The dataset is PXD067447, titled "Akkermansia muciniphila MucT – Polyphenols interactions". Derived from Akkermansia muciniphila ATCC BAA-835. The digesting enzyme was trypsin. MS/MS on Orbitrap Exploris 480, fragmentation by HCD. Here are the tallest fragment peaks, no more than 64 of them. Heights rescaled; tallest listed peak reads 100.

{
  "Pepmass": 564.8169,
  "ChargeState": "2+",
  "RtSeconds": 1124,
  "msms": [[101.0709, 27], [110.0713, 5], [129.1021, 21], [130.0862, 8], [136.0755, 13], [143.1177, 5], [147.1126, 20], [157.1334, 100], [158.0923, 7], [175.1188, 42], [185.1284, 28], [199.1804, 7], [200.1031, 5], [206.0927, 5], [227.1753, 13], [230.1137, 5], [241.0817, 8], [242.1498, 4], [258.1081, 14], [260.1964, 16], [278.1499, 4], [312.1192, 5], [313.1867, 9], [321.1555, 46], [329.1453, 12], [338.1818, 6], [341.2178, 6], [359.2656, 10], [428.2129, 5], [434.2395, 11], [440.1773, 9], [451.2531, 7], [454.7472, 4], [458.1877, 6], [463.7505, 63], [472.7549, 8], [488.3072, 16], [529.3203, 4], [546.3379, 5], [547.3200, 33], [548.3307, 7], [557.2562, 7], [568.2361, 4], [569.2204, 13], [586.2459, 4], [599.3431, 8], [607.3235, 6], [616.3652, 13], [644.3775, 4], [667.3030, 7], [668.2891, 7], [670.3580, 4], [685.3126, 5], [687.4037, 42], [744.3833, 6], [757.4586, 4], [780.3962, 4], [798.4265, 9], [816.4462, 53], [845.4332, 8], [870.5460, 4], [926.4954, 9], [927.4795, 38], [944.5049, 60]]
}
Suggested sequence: AIQEAQEVLK (almost certain)
Theoretical neutral mass: 1127.6186 Da; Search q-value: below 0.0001; Species: Akkermansia muciniphila; Neutral mass: 1127.619 Da; Stretches of unproven order: A1-I2
Peak assignments: 157.1334 [a2], 463.7505 [y8-H2O 2+], 944.5049 [y8], 816.4462 [y7], 687.4037 [y6], 927.4795 [y8-NH3], 185.1284 [b2], 101.0709 [immonium Q], 129.1021 [y1-H2O], 147.1126 [y1], 488.3072 [y4], 260.1964 [y2], 258.1081 [int(QE)], 616.3652 [y5], 329.1453 [int(QEA)], 359.2656 [y3], 926.4954 [y8-H2O], 313.1867 [b3], 599.3431 [y5-NH3], 130.0862 [y1-NH3], 472.7549 [y8 2+], 458.1877 [int(EAQE)], 230.1137 [int(QE-CO)], 428.2129 [int(AQEV)], 200.1031 [int(AQ)], 242.1498 [int(IQ)]